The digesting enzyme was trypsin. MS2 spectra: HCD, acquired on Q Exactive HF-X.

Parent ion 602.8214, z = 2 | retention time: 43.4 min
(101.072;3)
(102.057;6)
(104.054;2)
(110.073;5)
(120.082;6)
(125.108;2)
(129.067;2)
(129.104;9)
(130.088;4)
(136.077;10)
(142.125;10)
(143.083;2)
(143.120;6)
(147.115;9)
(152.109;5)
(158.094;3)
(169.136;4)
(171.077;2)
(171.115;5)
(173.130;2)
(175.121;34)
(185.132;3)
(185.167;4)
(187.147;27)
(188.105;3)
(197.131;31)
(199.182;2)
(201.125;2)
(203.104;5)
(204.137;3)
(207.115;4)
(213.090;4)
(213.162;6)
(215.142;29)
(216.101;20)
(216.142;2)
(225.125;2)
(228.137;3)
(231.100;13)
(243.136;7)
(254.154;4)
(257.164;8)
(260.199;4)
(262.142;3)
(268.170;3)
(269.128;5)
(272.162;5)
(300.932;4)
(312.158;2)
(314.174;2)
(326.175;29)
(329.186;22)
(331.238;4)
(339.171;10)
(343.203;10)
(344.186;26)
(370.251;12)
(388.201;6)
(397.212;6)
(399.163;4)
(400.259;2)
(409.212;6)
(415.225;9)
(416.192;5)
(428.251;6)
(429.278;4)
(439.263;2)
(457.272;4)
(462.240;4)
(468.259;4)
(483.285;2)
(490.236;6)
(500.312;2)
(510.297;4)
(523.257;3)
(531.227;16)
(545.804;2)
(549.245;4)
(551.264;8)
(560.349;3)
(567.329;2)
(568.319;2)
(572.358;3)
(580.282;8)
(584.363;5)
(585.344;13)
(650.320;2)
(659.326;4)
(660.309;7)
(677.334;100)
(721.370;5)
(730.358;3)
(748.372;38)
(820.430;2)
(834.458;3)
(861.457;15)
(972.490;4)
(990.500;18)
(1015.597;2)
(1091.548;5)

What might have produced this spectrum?
LTELAPGNFDK [0.99]

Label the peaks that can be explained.
ion	m/z
Imm-E	102.057
Imm-F	120.082
y1-H2O	129.104
y1-NH3	130.088
y1	147.115
int. LA	185.132
a2	187.147
b2-H2O	197.131
int. TE-CO	203.104
int. TE-H2O	213.090
b2	215.142
int. EL-H2O	225.125
int. TE	231.100
int. EL	243.136
y2	262.142
int. PGN	269.128
int. ELA	314.174
b3-H2O	326.175
y6++	339.171
b3	344.186
y3	409.212
int. TELA	415.225
a4	429.278
b4-H2O	439.263
b4	457.272
b5-H2O	510.297
y4	523.257
int. PGNFD	531.227
y5	580.282
y6-H2O	659.326
y6-NH3	660.309
y6	677.334
y7-H2O	730.358
y7	748.372
y8	861.457
y9-H2O	972.490
y9	990.500
y10	1091.548